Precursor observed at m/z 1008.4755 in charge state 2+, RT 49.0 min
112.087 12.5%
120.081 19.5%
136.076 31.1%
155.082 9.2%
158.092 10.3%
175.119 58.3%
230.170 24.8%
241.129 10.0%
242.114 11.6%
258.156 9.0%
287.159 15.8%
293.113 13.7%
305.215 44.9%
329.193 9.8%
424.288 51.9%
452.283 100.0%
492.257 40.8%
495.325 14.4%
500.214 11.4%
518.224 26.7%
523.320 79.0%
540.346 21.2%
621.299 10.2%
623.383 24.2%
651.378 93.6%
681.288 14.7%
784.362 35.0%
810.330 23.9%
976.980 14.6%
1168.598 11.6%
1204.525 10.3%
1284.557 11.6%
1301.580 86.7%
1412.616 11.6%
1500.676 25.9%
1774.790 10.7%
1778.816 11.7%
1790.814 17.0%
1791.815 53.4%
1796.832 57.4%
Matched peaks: [(175.119, "y1+ +R"), (452.283, "b1+ +(tmtpro)-F"), (523.320, "b2+ +A"), (651.378, "b3+ +Q"), (1168.598, "b8+"), (158.092, "y1-NH3+"), (258.156, "y2-CH4SO+"), (329.193, "y3-CH4SO+"), (492.257, "y4-CH4SO+"), (621.299, "y5-CH4SO+"), (784.362, "y6-CH4SO+"), (1204.525, "y10-CH4SO+"), (1301.580, "y11-CH4SO+"), (1500.676, "y13-CH4SO+"), (424.288, "a1+"), (495.325, "a2+"), (623.383, "a3+"), (155.082, "int. PG"), (242.114, "int. PGS"), (293.113, "int. EY"), (518.224, "int. PGSFE"), (681.288, "int. PGSFEY"), (112.087, "Imm-R-NH3"), (120.081, "Imm-F"), (136.076, "Imm-Y"), (305.215, "cleaved tag")]
Assignment: (tmtpro)-FAQPGSFEYEYAM(ox)R
Confidence in the match: 90%
Precursor error: -2.7 ppm
Matched intensity: 74%
Cleavages seen: 5 of 13
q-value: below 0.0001
Source protein: Non-POU domain-containing octamer-binding protein (NONO, Q15233)
Residues: 257-270
Residues the ladder does not order: P4-E8, Y9-M13

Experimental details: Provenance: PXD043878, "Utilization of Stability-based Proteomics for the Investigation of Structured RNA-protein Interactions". The sample was prepared from Homo sapiens. Experimental condition: strain: LNCaP; material: nuclear lysate. The proteins were cleaved with trypsin. Acquisition: HCD on Orbitrap Exploris 480.